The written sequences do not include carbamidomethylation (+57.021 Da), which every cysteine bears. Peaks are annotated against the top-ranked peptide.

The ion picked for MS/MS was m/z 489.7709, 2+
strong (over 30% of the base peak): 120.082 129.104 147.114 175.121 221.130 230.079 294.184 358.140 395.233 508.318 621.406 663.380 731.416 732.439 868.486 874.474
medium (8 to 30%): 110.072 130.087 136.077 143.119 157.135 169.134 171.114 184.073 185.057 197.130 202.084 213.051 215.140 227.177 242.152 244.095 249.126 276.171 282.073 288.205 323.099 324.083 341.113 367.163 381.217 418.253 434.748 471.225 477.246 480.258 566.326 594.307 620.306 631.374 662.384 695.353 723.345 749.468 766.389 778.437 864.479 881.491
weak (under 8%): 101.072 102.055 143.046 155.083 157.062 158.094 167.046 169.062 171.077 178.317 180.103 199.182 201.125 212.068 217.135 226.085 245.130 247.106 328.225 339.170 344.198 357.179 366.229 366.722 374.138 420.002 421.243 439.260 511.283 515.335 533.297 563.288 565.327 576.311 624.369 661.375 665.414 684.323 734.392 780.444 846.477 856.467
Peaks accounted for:
- y1, 147.114
- y2, 294.184
- y3, 395.233
- y4, 508.318
- y5, 621.406
- y6, 749.468
- b2, 230.079
- b3, 358.140
- b4, 471.225
- y1-H2O, 129.104
- y1-NH3, 130.087
- y2-H2O, 276.171
- y6-NH3, 732.439
- y6-H2O 2+, 366.229
- y6-NH3 2+, 366.722
- y7-H2O, 846.477
- b2-H2O, 212.068
- b2-NH3, 213.051
- b3-NH3, 341.113
- a2, 202.084
- int IIT, 328.225
- int DQI, 357.179
- Imm-Q, 101.072
- Imm-F, 120.082
ID: NDQIITFK
Posterior probability: 99%
Mods: none; Elemental formula: C44H71N11O14; Share of listed intensity explained: 41%; Neutral mass: 977.527 Da; Order not shown by the fragments: N1-D2
Probably co-isolated: RPPENEAPPVPFLHAQR, charge 4, m/z 489.51; its peaks: y1 175.121, b4 480.258, y4 511.283, b5 594.307, b6 723.345, y7 868.486

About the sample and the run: The digest was prepared with trypsin. Note that the data were acquired on Orbitrap Fusion Lumos with HCD fragmentation.